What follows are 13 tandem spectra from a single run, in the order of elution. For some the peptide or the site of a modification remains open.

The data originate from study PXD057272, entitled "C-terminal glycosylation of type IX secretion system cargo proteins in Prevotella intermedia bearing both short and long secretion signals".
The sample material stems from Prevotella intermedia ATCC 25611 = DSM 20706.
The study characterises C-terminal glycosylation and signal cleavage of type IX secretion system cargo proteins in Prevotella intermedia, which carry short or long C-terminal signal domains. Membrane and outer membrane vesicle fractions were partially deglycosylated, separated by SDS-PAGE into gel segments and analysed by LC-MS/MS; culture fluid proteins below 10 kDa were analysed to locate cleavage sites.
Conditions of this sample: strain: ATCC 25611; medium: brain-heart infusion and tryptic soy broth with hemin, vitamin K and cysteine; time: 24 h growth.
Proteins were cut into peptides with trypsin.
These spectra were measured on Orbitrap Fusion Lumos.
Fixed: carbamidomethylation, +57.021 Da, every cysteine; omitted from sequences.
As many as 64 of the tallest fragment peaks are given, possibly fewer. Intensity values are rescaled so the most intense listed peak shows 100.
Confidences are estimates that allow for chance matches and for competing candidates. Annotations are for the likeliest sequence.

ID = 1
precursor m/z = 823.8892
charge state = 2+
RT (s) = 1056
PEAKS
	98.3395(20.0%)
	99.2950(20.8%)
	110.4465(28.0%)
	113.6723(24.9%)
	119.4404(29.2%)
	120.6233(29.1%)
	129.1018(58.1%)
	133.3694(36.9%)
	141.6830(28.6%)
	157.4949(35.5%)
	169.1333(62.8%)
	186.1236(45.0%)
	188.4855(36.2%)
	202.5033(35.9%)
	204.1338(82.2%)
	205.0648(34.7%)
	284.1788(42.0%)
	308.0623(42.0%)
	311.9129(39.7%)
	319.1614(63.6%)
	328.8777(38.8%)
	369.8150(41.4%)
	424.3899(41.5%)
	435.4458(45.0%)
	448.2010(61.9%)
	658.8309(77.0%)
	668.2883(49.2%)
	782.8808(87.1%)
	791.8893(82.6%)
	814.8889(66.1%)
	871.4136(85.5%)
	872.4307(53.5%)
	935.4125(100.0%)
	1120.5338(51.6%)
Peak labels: 129.1018: y1-H2O; 186.1236: y2-H2O; 204.1338: y2; 319.1614: y3; 448.2010: y4; 658.8309: y12++; 791.8893: prec-CH4SO++; 814.8889: prec-H2O++; 871.4136: y8-CH4SO; 935.4125: y8; 1120.5338: y10
Suggested sequence: EGGSPVGKPM(ox)KDEN(deam)GK (prob. 85%)
Modified residues: oxidation on M10 and deamidation on N14
Bonds covered: 6 of 15
Observed mass: 1645.764 Da
Residues whose order the peaks leave open: E1-S4, P5-V6, G7-K8, P9-D12, G15-K16

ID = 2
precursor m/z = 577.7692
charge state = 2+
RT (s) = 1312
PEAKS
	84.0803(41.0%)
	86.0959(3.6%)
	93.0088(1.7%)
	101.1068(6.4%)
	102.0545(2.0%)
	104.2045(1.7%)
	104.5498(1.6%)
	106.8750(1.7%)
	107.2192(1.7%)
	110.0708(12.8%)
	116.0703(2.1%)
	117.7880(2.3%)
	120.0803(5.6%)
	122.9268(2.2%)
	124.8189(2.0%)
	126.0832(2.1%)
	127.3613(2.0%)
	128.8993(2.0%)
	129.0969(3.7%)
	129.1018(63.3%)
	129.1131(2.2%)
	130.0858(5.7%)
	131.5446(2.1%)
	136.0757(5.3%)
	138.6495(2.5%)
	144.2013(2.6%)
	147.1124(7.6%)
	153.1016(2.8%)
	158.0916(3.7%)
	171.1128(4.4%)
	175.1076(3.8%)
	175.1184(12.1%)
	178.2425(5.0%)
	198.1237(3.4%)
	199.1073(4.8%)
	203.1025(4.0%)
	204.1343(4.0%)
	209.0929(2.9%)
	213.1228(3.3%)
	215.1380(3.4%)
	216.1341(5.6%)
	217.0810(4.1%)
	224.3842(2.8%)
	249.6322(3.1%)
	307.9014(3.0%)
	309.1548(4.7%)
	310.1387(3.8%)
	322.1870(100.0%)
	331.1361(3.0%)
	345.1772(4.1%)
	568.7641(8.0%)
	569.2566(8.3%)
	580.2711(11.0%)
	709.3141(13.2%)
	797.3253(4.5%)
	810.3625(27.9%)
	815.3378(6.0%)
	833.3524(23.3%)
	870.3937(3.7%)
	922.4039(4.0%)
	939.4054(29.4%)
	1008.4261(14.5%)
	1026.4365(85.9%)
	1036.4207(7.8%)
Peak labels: 84.0803: immonium K-NH3; 101.1068: a1; 102.0545: immonium E; 120.0803: immonium F; 129.1131: immonium R; 158.0916: y1-NH3; 175.1184: y1; 198.1237: b2-H2O; 199.1073: b2-NH3; 216.1341: b2; 217.0810: SE internal; 322.1870: y2; 345.1772: b3; 568.7641: prec-H2O++; 569.2566: prec-NH3++; 580.2711: y4; 709.3141: y5; 810.3625: y6; 815.3378: b7-H2O; 833.3524: b7; 939.4054: y7; 1008.4261: y8-H2O; 1026.4365: y8
Suggested sequence: KSETEE(me)DFR (prob. 70%); else KSETEED(me)FR (prob. 15%)
Same sequence; the site is what is uncertain.
Observed mass: 1153.524 Da

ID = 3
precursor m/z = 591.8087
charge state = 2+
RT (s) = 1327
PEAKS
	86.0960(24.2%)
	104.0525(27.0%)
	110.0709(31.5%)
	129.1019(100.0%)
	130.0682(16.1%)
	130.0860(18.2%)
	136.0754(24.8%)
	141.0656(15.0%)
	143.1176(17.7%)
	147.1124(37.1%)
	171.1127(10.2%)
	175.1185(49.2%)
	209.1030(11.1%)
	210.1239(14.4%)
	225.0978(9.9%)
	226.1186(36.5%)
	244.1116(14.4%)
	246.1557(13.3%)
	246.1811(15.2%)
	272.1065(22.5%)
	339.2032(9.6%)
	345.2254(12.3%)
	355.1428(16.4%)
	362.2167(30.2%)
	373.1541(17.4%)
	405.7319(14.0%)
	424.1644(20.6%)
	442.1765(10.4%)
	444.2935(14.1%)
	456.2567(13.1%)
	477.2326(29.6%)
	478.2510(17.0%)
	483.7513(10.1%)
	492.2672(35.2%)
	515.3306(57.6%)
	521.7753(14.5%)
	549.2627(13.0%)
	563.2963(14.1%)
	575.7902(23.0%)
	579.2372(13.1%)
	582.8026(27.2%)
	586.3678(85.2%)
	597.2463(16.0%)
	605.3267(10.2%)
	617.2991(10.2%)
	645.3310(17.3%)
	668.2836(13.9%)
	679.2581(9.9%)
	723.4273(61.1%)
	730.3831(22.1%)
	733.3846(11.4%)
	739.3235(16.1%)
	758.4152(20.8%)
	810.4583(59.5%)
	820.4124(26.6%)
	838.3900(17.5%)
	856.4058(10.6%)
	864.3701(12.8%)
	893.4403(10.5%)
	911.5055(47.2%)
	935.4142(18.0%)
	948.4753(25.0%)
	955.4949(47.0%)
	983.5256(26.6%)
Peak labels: 104.0525: immonium M; 110.0709: immonium H; 141.0656: b2; 143.1176: AV-CO internal; 171.1127: AV internal; 175.1185: y1; 209.1030: HA internal; 225.0978: SH internal; 244.1116: a3; 246.1557: y2; 272.1065: b3; 345.2254: y3; 355.1428: b4-H2O; 362.2167: y7++; 373.1541: b4; 405.7319: y8++; 442.1765: b5-H2O; 444.2935: y4; 456.2567: y9++; 515.3306: y5; 521.7753: y10++; 579.2372: b6-H2O; 582.8026: prec-H2O++; 586.3678: y6; 597.2463: b6; 668.2836: b7; 723.4273: y7; 739.3235: b8; 810.4583: y8; 838.3900: b9; 911.5055: y9
Suggested sequence: (+26)-GGMTSHAAVVAR (prob. 80%)
Observed mass: 1181.603 Da

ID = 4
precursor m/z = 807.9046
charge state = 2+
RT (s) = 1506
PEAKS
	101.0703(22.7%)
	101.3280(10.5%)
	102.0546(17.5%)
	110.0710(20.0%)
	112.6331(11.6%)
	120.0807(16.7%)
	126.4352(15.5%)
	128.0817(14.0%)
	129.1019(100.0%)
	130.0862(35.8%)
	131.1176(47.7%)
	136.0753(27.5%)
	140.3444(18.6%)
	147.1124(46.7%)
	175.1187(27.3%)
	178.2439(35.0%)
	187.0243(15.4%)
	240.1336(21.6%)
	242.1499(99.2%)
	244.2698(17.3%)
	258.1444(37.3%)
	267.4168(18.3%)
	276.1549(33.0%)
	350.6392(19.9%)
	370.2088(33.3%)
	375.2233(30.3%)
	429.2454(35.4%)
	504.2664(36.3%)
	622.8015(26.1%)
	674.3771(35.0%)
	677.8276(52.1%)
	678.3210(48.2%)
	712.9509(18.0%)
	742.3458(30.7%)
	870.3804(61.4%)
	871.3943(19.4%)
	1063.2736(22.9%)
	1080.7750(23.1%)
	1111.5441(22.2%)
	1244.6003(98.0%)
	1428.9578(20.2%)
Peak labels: 101.0703: immonium Q; 102.0546: immonium E; 129.1019: y1-H2O; 130.0862: y1-NH3; 147.1124: y1; 242.1499: b2; 258.1444: y2-H2O; 276.1549: y2; 370.2088: b3; 375.2233: y3; 504.2664: y4; 622.8015: y11++; 674.3771: y6; 677.8276: y12-H2O++; 678.3210: y12-NH3++; 742.3458: y13-NH3++; 1244.6003: y11
Suggested sequence: LQQPKDDDGIEVEK isolated at M+1 (prob. 99%)
Modified residues: none
Bonds covered: 7 of 13
Observed mass: 1613.795 Da (M+1 peak)
Residues whose order the peaks leave open: L1-Q2, P4-D8, G9-I10

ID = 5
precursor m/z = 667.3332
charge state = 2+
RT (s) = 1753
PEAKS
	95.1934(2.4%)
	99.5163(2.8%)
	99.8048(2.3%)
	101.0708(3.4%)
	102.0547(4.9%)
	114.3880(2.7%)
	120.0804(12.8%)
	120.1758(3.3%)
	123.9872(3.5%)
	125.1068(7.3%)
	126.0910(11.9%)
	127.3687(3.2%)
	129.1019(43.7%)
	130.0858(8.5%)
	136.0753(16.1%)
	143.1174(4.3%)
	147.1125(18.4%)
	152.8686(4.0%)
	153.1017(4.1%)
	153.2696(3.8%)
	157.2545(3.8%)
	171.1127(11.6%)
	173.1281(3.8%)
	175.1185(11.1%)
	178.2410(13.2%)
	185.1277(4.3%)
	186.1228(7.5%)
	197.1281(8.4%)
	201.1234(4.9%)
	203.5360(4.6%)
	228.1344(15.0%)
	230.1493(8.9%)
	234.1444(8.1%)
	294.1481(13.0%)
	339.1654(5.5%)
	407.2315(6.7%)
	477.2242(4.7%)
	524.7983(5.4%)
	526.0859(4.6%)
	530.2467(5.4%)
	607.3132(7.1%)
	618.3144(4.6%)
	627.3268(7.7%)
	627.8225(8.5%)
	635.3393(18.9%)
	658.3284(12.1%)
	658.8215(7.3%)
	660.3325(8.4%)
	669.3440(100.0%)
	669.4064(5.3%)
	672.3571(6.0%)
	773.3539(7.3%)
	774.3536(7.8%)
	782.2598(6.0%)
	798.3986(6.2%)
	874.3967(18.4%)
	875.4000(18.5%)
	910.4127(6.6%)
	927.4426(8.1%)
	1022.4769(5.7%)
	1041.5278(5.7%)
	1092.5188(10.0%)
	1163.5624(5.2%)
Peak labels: 102.0547: immonium E; 129.1019: y1-H2O; 130.0858: y1-NH3; 143.1174: a1; 147.1125: y1; 171.1127: b1; 230.1493: y2-CH4SO; 294.1481: y2; 339.1654: b3-NH3; 407.2315: y3; 607.3132: y5; 635.3393: prec-CH4SO++; 658.3284: prec-H2O++; 658.8215: prec-NH3++; 672.3571: y6-CH4SO; 798.3986: b7; 910.4127: b8-NH3; 927.4426: b8; 1092.5188: y9; 1163.5624: y10
Suggested sequence: (ac)-KANELEAEIM(ox)K (prob. 90%)
Modified residues: acetylation on the N-terminus and oxidation on M10
Bonds covered: 7 of 10
Observed mass: 1332.652 Da
Residues whose order the peaks leave open: N3-E6

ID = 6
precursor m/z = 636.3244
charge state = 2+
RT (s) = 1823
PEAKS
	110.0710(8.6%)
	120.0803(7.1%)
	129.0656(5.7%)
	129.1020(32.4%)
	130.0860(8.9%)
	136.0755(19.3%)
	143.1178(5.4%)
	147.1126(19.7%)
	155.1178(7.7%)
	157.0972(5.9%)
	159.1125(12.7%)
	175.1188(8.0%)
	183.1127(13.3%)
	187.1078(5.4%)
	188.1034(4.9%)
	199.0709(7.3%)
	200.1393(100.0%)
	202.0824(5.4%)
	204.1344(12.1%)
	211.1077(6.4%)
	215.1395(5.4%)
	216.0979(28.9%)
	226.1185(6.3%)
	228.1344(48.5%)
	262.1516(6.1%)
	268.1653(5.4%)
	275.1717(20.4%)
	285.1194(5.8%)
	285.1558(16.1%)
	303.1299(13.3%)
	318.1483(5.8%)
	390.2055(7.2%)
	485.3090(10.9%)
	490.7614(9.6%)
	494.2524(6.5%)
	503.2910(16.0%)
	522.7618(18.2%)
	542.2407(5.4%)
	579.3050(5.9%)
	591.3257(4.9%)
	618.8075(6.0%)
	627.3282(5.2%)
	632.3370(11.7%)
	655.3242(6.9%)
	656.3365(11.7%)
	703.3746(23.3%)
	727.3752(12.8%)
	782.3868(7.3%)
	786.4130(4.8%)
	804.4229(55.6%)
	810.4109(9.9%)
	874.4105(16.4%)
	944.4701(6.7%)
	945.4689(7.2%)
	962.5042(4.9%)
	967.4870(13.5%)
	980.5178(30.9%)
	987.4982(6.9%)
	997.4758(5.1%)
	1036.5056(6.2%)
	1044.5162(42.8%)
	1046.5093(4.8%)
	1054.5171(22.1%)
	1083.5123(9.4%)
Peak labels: 110.0710: immonium H; 129.0656: AG internal; 129.1020: y1-H2O; 130.0860: y1-NH3; 147.1126: y1; 187.1078: y2-NH3; 200.1393: a2; 204.1344: y2; 211.1077: b2-NH3; 228.1344: b2; 275.1717: y3; 285.1558: b3; 318.1483: GIM(ox) internal; 490.7614: y10-CH4SO++; 494.2524: y9++; 522.7618: y10++; 579.3050: y11++; 656.3365: y6; 727.3752: y7; 810.4109: y8-CH4SO; 874.4105: y8; 980.5178: y10-CH4SO; 987.4982: y9; 997.4758: b9; 1044.5162: y10
Suggested sequence: NIGIM(ox)AH(ox)IDAGK (prob. 75%)
Observed mass: 1270.634 Da

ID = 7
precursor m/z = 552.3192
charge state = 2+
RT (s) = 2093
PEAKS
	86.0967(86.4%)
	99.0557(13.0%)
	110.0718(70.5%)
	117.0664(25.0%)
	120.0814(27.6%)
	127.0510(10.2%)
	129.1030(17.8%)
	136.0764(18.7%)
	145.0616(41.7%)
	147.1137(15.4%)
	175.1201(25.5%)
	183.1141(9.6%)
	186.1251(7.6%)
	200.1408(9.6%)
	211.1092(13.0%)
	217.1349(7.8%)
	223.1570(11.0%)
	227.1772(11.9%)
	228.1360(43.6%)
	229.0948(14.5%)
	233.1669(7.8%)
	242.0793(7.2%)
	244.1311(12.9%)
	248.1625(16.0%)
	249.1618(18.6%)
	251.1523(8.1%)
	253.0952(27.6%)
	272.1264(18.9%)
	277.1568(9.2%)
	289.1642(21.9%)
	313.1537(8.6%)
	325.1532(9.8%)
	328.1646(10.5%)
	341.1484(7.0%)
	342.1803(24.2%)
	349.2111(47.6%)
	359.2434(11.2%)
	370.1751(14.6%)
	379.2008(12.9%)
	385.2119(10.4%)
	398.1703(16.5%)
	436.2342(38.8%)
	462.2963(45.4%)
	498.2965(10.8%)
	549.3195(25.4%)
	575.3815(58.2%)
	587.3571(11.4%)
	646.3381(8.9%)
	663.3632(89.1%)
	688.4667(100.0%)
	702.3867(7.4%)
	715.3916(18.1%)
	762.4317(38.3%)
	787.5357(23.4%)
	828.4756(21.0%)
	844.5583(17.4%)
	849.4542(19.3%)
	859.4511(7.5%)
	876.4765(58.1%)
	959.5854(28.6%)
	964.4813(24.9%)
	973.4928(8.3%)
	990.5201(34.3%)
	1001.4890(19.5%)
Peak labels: 86.0967: immonium L/I; 117.0664: a2; 127.0510: b2-H2O; 129.1030: y1-H2O; 145.0616: b2; 147.1137: y1; 242.0793: b3-H2O; 248.1625: y2; 272.1264: N(deam)GV internal; 349.2111: y3; 385.2119: N(deam)GVI internal; 398.1703: b5-H2O; 462.2963: y4; 575.3815: y5; 688.4667: y6; 787.5357: y7; 844.5583: y8; 959.5854: y9
Suggested sequence: GSN(deam)GVIIITTK (prob. 99%)
Modified residues: deamidation on N3
Bonds covered: 9 of 10
Observed mass: 1102.624 Da
Residues whose order the peaks leave open: G1-S2

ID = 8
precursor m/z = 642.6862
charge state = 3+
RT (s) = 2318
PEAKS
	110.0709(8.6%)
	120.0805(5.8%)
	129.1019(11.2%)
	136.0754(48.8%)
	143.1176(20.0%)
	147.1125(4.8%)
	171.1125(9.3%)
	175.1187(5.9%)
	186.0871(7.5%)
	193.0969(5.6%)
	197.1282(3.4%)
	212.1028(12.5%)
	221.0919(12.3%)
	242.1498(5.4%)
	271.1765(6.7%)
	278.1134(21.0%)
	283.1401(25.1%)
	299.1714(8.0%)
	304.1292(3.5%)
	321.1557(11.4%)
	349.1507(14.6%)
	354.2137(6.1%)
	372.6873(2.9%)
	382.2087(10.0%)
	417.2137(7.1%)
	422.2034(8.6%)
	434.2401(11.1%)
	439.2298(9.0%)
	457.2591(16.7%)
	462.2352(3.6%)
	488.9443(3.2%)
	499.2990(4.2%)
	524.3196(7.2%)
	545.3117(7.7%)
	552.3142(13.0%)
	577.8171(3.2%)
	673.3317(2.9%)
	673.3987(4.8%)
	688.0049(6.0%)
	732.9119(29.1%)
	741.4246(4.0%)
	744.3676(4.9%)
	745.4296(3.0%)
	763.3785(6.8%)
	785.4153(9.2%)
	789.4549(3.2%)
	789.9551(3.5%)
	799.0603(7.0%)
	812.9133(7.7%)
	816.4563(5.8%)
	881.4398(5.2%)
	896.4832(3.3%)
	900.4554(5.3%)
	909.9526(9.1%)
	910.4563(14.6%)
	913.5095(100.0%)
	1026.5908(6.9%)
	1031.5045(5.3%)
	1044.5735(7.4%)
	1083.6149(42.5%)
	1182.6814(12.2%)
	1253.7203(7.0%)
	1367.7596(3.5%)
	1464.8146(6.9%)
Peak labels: 129.1019: y1-H2O; 136.0754: immonium Y; 143.1176: AV-CO internal; 147.1125: y1; 171.1125: AV internal; 186.0871: NA internal; 193.0969: a2; 212.1028: PN internal; 221.0919: b2; 242.1498: QL internal; 278.1134: b3; 283.1401: PNA internal; 299.1714: GGAL internal; 321.1557: a4; 349.1507: b4; 382.2087: PNAV internal; 434.2401: a5; 439.2298: PNAVG internal; 457.2591: y7++; 462.2352: b5; 552.3142: PNAVGI internal; 673.3317: b7; 673.3987: y5; 732.9119: y13++; 744.3676: b8; 789.4549: y14++; 789.9551: y14++ 13C; 816.4563: y6; 896.4832: y7-NH3; 900.4554: b10; 913.5095: y7; 1026.5908: y8; 1083.6149: y9; 1182.6814: y10; 1253.7203: y11; 1367.7596: y12; 1464.8146: y13
Suggested sequence: YGGALPNAVGIPE(me)EQLRK (prob. 85%)
Modified residues: methylation on E13
Bonds covered: 13 of 17
Observed mass: 1925.037 Da
Residues whose order the peaks leave open: Y1-G2, E14-R17

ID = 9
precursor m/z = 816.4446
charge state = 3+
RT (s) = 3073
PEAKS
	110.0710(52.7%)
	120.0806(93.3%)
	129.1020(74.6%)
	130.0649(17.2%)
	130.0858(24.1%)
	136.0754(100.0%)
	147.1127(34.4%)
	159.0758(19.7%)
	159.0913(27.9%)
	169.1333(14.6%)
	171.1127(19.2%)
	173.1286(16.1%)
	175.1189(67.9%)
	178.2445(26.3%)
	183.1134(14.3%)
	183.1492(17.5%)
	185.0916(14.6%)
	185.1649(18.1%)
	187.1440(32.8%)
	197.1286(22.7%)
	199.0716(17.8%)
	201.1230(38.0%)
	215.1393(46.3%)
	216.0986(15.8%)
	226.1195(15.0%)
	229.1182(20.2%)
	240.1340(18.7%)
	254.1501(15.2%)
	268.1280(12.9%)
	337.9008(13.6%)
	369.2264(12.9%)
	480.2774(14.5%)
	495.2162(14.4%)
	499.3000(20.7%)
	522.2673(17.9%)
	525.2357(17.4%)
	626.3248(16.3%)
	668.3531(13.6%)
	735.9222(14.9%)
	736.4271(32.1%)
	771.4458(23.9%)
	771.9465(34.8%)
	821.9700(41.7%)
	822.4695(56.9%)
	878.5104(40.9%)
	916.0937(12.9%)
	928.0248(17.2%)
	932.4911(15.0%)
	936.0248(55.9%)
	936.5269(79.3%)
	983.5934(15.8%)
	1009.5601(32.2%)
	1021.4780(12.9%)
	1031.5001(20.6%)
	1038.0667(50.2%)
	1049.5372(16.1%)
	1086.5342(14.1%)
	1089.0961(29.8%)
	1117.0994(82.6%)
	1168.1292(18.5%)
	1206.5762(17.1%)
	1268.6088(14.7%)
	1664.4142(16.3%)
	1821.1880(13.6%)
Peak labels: 120.0806: immonium F; 175.1189: y1; 187.1440: a2; 197.1286: b2-H2O; 215.1393: b2; 216.0986: GTG internal; 254.1501: b3-H2O; 522.2673: y4; 735.9222: y13++; 771.4458: y14++; 771.9465: y14++ 13C; 821.9700: y15++; 822.4695: y15++ 13C; 878.5104: y16++; 932.4911: y8; 936.0248: y17++; 936.5269: y17++ 13C; 1009.5601: y18++; 1038.0667: y19++; 1117.0994: y21++
Suggested sequence: ITGTGFDLTAGIIVRPALESP(ox)FR (prob. 70%)
Observed mass: 2446.312 Da

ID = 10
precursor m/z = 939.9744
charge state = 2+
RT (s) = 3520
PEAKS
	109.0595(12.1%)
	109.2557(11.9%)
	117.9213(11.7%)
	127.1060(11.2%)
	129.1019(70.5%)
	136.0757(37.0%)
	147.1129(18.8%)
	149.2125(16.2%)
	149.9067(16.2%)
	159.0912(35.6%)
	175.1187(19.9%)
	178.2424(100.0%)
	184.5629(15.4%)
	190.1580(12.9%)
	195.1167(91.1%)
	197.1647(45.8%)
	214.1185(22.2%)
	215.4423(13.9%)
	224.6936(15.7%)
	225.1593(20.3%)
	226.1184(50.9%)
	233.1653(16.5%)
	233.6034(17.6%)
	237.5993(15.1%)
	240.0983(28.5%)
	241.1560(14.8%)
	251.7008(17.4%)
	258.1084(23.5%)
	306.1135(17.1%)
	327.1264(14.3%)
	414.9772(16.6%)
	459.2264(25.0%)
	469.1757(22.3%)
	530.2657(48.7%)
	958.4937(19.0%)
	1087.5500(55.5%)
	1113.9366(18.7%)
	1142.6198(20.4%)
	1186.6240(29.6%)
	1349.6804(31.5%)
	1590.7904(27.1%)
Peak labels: 136.0757: immonium Y; 159.0912: immonium W; 175.1187: y1; 197.1647: a2; 225.1593: b2; 306.1135: SM(ox)A internal; 459.2264: b4; 469.1757: SM(ox)AY internal; 530.2657: b5; 1087.5500: y9; 1186.6240: y10; 1349.6804: y11; 1590.7904: y14-CH4SO
Suggested sequence: (+26)-VVSM(ox)AYVGNVVDLWER (prob. 40%)
Observed mass: 1877.934 Da

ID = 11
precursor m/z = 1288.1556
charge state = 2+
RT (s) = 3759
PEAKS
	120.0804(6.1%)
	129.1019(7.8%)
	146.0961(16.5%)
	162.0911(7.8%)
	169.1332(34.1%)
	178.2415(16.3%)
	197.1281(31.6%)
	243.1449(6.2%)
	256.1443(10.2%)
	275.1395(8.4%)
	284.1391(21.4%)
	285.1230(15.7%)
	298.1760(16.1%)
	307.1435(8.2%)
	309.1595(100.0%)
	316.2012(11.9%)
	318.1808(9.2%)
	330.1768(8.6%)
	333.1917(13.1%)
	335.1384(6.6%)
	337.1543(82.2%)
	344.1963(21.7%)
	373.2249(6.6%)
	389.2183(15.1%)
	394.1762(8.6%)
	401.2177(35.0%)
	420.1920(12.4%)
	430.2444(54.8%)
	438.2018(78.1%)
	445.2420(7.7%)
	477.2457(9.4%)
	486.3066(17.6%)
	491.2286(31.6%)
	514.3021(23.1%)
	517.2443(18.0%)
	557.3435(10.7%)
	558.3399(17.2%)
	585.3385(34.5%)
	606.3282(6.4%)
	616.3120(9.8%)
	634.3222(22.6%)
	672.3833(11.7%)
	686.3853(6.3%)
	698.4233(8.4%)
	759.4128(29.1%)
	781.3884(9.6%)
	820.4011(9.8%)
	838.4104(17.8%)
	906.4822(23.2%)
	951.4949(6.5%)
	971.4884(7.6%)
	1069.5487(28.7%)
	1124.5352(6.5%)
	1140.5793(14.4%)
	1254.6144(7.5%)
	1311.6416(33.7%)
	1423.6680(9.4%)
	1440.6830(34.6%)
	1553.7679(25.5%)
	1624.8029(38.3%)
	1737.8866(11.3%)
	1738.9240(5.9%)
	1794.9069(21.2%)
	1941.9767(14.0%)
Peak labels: 120.0804: immonium F; 129.1019: y1-H2O; 162.0911: a1; 169.1332: PV-CO internal; 197.1281: PV internal; 243.1449: NK internal; 256.1443: PW-CO internal; 284.1391: PW internal; 298.1760: TPV internal; 309.1595: a2; 318.1808: FGL internal; 330.1768: SNK internal; 333.1917: y2; 337.1543: b2; 344.1963: PVF internal; 389.2183: FGLA internal; 401.2177: PVFG internal; 420.1920: b3-H2O; 430.2444: y3; 438.2018: b3; 445.2420: FTPV internal; 477.2457: FSNK internal; 514.3021: PVFGL internal; 517.2443: b4-H2O; 558.3399: y4; 585.3385: PVFGLA internal; 606.3282: a5; 616.3120: b5-H2O; 634.3222: b5; 672.3833: y5; 759.4128: y6; 781.3884: b6; 820.4011: b7-H2O; 838.4104: b7; 906.4822: y7; 951.4949: b8; 971.4884: y17++; 1069.5487: y8; 1140.5793: y9; 1254.6144: y10; 1311.6416: y11; 1423.6680: y12-NH3; 1440.6830: y12; 1553.7679: y13; 1624.8029: y14; 1737.8866: y15; 1794.9069: y16; 1941.9767: y17
Suggested sequence: (+26)-YFTPVFGLAIEGNAYFSNKPWK (prob. 90%)
Modified residues: an acetaldehyde adduct on the N-terminus
Bonds covered: 18 of 21
Observed mass: 2574.297 Da
Residues whose order the peaks leave open: Y1-F2, P4-V5, W21-K22

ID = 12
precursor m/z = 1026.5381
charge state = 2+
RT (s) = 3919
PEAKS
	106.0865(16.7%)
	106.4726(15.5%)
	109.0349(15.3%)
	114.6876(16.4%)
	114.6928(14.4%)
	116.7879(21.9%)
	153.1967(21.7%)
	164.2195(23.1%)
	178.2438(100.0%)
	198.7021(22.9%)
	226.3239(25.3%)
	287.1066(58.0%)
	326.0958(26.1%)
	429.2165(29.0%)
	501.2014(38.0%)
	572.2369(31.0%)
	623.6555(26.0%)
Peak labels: 287.1066: b2; 501.2014: b4; 572.2369: b5
Suggested sequence: (+26)-MEVDAAELASLLTDLHVAK (prob. 40%)
Observed mass: 2051.062 Da

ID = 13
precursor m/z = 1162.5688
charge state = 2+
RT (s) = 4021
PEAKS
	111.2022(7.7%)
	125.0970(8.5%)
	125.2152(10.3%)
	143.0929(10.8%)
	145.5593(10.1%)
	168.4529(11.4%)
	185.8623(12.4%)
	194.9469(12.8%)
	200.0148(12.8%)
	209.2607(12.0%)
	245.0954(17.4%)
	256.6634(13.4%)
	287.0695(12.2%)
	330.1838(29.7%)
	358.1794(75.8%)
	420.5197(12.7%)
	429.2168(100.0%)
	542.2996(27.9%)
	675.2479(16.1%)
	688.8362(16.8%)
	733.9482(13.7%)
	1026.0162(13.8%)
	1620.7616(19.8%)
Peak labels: 245.0954: b2; 330.1838: a3; 358.1794: b3; 429.2168: b4; 542.2996: b5
Suggested sequence: (ac)-MALALYPVSMQQIMDIADSGK (prob. 40%)
Observed mass: 2323.123 Da